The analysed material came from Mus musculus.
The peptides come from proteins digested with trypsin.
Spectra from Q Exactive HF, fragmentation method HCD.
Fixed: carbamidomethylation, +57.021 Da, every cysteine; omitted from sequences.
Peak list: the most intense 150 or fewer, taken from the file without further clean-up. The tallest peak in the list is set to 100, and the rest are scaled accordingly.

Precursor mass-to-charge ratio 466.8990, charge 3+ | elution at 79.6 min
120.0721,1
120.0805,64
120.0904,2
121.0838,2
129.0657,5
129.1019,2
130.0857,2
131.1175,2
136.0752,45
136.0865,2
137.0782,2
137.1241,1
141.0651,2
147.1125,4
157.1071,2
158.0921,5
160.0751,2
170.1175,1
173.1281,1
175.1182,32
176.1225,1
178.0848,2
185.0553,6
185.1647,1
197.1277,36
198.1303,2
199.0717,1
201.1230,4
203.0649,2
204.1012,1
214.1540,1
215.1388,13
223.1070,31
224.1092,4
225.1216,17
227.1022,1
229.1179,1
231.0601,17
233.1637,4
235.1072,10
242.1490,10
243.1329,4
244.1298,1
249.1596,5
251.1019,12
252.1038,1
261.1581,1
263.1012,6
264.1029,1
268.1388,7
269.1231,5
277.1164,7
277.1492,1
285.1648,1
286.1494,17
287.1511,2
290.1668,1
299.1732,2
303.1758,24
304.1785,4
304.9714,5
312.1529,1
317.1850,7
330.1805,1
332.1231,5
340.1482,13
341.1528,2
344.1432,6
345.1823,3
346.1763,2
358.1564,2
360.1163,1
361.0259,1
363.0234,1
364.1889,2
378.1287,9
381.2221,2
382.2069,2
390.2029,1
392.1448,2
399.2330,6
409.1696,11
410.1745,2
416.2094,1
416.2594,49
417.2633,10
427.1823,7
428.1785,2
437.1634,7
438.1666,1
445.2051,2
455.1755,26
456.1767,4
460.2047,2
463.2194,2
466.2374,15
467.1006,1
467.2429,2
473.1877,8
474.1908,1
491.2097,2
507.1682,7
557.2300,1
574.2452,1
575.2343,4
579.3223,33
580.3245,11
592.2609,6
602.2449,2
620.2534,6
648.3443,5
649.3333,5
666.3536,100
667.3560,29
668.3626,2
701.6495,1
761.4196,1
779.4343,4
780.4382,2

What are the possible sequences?
- ELN[Deamidated]DFISYLQR 99%

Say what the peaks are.
175.12 y1+ | 303.18 y2+ | 416.26 y3+ | 579.32 y4+ | 290.17 y4++ | 666.35 y5+ | 779.43 y6+ | 243.13 b2+ | 358.16 b3+ | 473.19 b4+ | 620.25 b5+ | 157.11 y1-H2O+ | 158.09 y1-NH3+ | 285.16 y2-H2O+ | 286.15 y2-NH3+ | 399.23 y3-NH3+ | 648.34 y5-H2O+ | 649.33 y5-NH3+ | 761.42 y6-H2O+ | 225.12 b2-H2O+ | 340.15 b3-H2O+ | 455.18 b4-H2O+ | 602.24 b5-H2O+ | 215.14 a2+ | 592.26 a5+ | 173.13 internal IS-CO | 201.12 internal IS | 203.06 internal N[Deamidated]D-CO | 214.15 internal LQ-CO | 223.11 internal SY-CO | 229.12 internal LN[Deamidated] | 231.06 internal N[Deamidated]D | 233.16 internal FI-CO | 235.11 internal DF-CO | 242.15 internal LQ | 251.10 internal SY | 261.16 internal FI | 263.10 internal DF | 344.14 internal LN[Deamidated]D | 378.13 internal N[Deamidated]DF | 463.22 internal DFIS | 491.21 internal LN[Deamidated]DF | 120.08 Imm-F | 136.08 Imm-Y | 121.08 Imm-F iso1 | 137.08 Imm-Y iso1 | 176.12 y1+ iso1 | 224.11 internal SY-CO iso1 | 252.10 internal SY iso1 | 264.10 internal DF iso1 | 287.15 y2-NH3+ iso1 | 304.18 y2+ iso1 | 341.15 b3-H2O+ iso1 | 417.26 y3+ iso1 | 456.18 b4-H2O+ iso1 | 474.19 b4+ iso1 | 580.32 y4+ iso1 | 667.36 y5+ iso1 | 668.36 y5+ iso2 | 780.44 y6+ iso1